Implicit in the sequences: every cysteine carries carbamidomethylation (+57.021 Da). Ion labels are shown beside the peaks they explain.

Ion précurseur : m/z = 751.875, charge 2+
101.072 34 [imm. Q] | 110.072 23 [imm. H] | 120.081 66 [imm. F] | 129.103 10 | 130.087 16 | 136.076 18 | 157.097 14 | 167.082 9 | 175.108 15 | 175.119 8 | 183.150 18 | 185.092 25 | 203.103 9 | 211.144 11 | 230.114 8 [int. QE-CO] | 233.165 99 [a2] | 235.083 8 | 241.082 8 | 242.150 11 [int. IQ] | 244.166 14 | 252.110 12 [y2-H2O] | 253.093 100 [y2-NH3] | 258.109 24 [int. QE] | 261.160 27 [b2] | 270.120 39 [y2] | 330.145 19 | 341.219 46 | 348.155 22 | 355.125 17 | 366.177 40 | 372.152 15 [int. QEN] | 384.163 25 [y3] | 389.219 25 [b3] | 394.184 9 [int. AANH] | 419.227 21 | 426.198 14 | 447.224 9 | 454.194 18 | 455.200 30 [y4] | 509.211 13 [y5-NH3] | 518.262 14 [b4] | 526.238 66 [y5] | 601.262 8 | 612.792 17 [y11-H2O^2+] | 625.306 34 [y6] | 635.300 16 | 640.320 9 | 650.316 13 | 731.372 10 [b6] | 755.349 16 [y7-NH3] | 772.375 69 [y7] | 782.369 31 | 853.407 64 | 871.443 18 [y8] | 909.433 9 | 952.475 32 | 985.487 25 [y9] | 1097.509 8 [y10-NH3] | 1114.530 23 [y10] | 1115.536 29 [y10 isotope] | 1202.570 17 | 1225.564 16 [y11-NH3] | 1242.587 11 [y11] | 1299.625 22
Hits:
* FIQENVFVAANHN [near certain, 99%]
PTMs: none | Theoretical neutral mass: 1501.7314 Da | From protein: Uridine 5'-monophosphate synthase (UMPS, P11172) | Protein's organism: Homo sapiens | Neutral mass: 1501.735 Da | Stretches of unproven order: F1-I2, H12-N13

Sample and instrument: Derived from Homo sapiens. Recorded for this sample: material: bladder tissue; method: LC-MS/MS, Q Exactive HF. The fragmentation method was HCD.